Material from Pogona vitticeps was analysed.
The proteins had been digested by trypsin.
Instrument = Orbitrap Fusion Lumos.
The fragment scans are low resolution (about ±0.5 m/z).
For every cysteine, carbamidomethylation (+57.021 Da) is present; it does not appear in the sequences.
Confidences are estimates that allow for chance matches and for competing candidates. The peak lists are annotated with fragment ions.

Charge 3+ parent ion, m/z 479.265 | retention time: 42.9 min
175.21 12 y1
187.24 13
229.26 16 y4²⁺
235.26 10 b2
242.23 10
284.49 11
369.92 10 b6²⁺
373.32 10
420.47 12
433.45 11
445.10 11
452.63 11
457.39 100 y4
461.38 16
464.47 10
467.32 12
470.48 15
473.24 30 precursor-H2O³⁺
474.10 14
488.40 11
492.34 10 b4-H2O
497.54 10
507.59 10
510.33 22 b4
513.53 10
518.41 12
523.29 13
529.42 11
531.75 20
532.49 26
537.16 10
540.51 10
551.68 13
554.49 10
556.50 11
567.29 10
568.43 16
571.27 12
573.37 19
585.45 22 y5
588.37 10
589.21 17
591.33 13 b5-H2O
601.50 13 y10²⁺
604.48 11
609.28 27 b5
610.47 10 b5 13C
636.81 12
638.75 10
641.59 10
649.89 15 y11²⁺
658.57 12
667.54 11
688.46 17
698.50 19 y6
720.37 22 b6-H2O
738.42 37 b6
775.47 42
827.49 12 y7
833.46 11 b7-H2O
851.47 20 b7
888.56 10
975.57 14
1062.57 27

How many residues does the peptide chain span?
Peptide length = 12 residues.

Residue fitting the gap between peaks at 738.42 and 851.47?
Subtraction gives 113.05, which matches the residue mass of leucine or isoleucine (L/I) (113.08).

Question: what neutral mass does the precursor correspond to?
It comes to 1434.773 Da, via (m/z − 1.00728) × 3.

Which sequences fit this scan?
1) HPFQVELQPGKR [0.99]

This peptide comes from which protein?
CDGSH iron-sulfur domain-containing protein 3, mitochondrial (CISD3, A0A6J0T2S2), residues 67 to 78.

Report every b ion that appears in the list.
b2, b4, b5, b6 and b7.

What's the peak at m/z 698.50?
At m/z 698.50: y6, corresponding to the last 6 residues (LQPGKR), charge 1+.

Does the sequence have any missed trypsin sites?
Yes; the enzyme missed 1, after K11.